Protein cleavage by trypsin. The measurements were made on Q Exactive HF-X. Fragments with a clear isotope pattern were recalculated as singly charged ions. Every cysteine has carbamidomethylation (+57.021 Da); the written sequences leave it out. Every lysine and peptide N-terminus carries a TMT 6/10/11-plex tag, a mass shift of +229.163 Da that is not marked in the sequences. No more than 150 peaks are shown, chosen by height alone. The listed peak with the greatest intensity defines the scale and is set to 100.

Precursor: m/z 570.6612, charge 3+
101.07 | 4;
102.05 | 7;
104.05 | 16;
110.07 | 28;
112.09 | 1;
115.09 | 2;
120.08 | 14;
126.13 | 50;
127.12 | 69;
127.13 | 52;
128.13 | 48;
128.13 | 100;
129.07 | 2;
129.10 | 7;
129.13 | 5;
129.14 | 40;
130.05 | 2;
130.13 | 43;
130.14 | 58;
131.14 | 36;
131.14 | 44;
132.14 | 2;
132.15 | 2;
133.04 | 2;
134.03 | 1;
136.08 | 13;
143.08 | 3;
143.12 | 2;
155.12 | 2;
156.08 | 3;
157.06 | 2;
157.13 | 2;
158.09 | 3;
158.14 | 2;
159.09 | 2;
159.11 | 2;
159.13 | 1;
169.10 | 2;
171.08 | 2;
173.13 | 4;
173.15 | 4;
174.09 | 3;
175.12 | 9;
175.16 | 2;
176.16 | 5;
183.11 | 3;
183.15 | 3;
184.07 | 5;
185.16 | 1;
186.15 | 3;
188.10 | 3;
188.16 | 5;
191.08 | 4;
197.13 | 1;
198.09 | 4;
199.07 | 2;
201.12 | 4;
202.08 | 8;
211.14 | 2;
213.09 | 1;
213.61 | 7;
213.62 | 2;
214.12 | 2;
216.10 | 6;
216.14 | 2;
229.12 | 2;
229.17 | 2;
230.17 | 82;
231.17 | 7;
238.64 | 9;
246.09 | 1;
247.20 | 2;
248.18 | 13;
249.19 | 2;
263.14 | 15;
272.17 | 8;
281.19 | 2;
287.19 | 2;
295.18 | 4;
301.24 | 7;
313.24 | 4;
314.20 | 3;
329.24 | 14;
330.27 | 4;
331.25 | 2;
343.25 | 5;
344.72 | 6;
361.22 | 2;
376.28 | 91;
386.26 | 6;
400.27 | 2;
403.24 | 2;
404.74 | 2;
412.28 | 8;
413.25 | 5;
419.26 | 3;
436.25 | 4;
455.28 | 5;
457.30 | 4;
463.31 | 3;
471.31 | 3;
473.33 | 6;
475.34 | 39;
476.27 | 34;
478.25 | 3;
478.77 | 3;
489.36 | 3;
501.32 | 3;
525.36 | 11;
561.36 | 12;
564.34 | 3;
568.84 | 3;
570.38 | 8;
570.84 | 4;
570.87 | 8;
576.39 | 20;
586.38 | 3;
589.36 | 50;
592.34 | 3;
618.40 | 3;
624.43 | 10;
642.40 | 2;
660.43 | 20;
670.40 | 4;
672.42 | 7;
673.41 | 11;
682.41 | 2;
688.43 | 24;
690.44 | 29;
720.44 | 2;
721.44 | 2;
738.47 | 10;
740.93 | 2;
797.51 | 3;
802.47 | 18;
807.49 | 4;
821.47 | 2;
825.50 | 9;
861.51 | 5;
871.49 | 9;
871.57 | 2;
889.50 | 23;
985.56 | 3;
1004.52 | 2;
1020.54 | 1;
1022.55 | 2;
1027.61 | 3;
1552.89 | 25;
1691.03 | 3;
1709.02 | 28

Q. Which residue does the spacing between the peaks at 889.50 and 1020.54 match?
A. The distance between the peaks is 131.04, which fits the residue mass of methionine (M), 131.04.

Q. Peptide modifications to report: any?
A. Yes, the peptide is modified: oxidation on M2.

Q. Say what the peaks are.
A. 104.05 -> immonium M, 126.13 -> reporter, 127.12 -> reporter, 127.13 -> reporter, 128.13 -> reporter, 128.13 -> reporter, 129.13 -> reporter, 129.14 -> reporter, 130.13 -> reporter, 130.14 -> reporter, 131.14 -> reporter, 131.14 -> reporter, 132.14 -> reporter isotope, 132.15 -> reporter isotope, 173.13 -> TV-CO internal, 174.09 -> NS-CO internal, 183.11 -> TV-H2O internal, 184.07 -> NS-H2O internal, 188.10 -> NT-CO internal, 198.09 -> NT-H2O internal, 201.12 -> TV internal, 202.08 -> NS internal, 214.12 -> VN internal, 216.10 -> NT internal, 230.17 -> intact tag, 231.17 -> intact tag isotope, 246.09 -> MN internal, 301.24 -> a1, 329.24 -> b1, 376.28 -> y1, 412.28 -> b2-CH4SO, 475.34 -> y2, 476.27 -> b2, 525.36 -> b3-CH4SO, 561.36 -> a3, 576.39 -> y3, 589.36 -> b3, 624.43 -> b4-CH4SO, 660.43 -> a4, 672.42 -> y4-H2O, 673.41 -> y4-NH3, 688.43 -> b4, 690.44 -> y4, 738.47 -> b5-CH4SO, 802.47 -> b5, 821.47 -> y5, 825.50 -> b6-CH4SO, 861.51 -> a6, 871.49 -> b6-H2O, 889.50 -> b6, 1020.54 -> b7, 1022.55 -> y7

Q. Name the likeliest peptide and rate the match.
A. VM[Oxidation]LVNSMNTVK, very strong